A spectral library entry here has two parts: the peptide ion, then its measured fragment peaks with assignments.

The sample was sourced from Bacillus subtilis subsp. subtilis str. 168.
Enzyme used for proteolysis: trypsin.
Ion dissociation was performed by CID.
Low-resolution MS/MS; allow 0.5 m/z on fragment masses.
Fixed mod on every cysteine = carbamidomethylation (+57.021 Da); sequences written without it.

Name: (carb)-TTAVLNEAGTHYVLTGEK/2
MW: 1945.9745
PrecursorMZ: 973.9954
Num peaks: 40
317.01 15 b3
416.11 23 b4
434.25 18 y4
529.35 12 b5
547.29 16 y5
646.33 18 y6
710.04 12 y13 2+
766.84 18
772.43 31 b7
809.36 17 y7
816.32 14 y15 2+
851.71 11 y16 2+
902.02 20 y17 2+
902.79 14
931.56 24
934.89 12
939.31 12
943.42 18
944.13 15
946.58 19 y8
947.50 13 y8 isotope
952.67 100
953.66 18
956.58 25
957.59 26
958.71 11
1104.59 49 y10
1105.59 19 y10 isotope
1175.73 56 y11
1176.62 24 y11 isotope
1301.84 11 b12
1304.71 22 y12
1383.83 11 b13-NH3
1400.76 21 b13
1401.79 15 b13 isotope
1418.85 38 y13
1419.76 18 y13 isotope
1513.81 15 b14
1531.91 35 y14
1532.89 20 y14 isotope
Reliability: 85%

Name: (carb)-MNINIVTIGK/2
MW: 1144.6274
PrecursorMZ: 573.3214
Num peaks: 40
289.10 14 b2
402.24 18 b3
418.37 28 y4
438.34 19
488.10 71
500.93 14
513.54 14
517.51 20 y5
529.38 15
535.71 19
542.15 23
543.09 16
551.02 65
551.92 77
553.21 14
555.32 40
556.23 21
558.11 18
558.89 27
561.08 27
562.06 25
564.11 100 p-H2O 2+
564.89 46
583.46 18
629.38 17 b5
647.26 16
684.76 17
690.56 19
700.81 13
728.50 16 b6
741.62 14
744.57 59 y7
745.55 20 y7 isotope
746.61 28
764.07 14
861.72 45
862.63 25
924.72 16
971.66 22 y9
974.67 38
Reliability: 85%